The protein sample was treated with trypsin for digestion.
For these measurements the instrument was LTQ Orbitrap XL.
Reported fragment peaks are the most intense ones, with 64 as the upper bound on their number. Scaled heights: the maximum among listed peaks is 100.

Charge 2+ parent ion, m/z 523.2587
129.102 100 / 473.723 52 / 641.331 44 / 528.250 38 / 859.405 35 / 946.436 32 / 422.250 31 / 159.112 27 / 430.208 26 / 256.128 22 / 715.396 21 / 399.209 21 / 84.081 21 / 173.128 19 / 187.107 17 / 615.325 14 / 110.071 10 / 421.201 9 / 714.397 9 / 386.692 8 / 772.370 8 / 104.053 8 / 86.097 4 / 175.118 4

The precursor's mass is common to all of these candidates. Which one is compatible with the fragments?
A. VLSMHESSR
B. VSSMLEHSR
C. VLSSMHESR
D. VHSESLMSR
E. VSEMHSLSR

B: VSSMLEHSR.

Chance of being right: 99%
Annotation:
m/z 175.118: y(1)
m/z 399.209: y(3)
m/z 528.250: y(4)
m/z 641.331: y(5)
m/z 772.370: y(6)
m/z 386.692: y(6)++
m/z 859.405: y(7)
m/z 430.208: y(7)++
m/z 946.436: y(8)
m/z 473.723: y(8)++
m/z 187.107: b(2)
m/z 421.201: y(7)-H2O++
m/z 256.128: b(3)-H2O
m/z 159.112: a(2)
m/z 86.097: Imm-L/I
m/z 104.053: Imm-M
m/z 110.071: Imm-H